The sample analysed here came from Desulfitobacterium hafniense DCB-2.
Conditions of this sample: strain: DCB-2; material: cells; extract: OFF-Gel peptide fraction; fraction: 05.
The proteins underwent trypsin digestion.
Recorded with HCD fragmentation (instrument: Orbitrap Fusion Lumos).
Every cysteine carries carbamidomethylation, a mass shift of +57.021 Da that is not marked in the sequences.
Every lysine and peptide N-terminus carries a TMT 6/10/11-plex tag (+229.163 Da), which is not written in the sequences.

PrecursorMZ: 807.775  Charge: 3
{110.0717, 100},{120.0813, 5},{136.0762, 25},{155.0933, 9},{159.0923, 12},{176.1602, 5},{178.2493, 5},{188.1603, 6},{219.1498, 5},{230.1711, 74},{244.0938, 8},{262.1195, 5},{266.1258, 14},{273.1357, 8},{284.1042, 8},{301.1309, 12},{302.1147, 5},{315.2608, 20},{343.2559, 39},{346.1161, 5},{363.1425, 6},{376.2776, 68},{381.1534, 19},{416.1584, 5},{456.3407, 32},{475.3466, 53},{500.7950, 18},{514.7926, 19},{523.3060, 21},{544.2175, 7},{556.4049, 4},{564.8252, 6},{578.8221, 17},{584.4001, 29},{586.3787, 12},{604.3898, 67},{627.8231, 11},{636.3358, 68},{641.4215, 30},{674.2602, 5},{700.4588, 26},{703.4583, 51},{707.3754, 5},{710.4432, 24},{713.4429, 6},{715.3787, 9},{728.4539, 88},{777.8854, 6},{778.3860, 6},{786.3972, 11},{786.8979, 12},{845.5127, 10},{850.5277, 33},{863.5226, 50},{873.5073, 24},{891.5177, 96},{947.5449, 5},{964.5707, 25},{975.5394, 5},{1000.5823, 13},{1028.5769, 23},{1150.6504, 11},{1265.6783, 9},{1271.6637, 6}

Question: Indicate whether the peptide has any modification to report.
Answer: No, there is none to report.

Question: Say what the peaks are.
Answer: 376.2776 y1 +K; 475.3466 y2 +V; 604.3898 y3 +E; 703.4583 y4 +V; 850.5277 y5 +F; 964.5707 y6 +N; 1150.6504 y7 +W; 1265.6783 y8 +D; 343.2559 b1 +I; 456.3407 b2 +L; 584.4001 b3 +Q; 641.4215 b4 +G; 728.4539 b5 +S; 891.5177 b6 +Y; 1028.5769 b7 +H; 514.7926 b7^2+; 578.8221 b8^2+ +Q; 1271.6637 b9 +D; 636.3358 b9^2+; 786.3972 b11^2+ +WN; 586.3787 y3-H2O; 947.5449 y6-NH3; 710.4432 b5-H2O; 873.5073 b6-H2O; 627.8231 b9-NH3^2+; 777.8854 b11-NH3^2+; 315.2608 a1; 556.4049 a3; 700.4588 a5; 863.5226 a6; 1000.5823 a7; 244.0938 int QD; 262.1195 int NF; 266.1258 int HQ; 273.1357 int YH-CO; 301.1309 int YH; 302.1147 int DW; 381.1534 int HQD; 416.1584 int DWN; 544.2175 int YHQD; 110.0717 Imm-H; 120.0813 Imm-F; 136.0762 Imm-Y; 159.0923 Imm-W; 230.1711 whole tag; 778.3860 b11-NH3^2+ isotope; 786.8979 b11^2+ isotope

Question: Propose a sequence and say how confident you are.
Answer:
1. ILQGSYHQDWNFVEVK | secure

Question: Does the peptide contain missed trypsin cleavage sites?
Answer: Zero missed sites.

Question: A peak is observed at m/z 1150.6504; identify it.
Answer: That peak, m/z 1150.6504, is y7: the last 7 residues (WNFVEVK), charge 1+.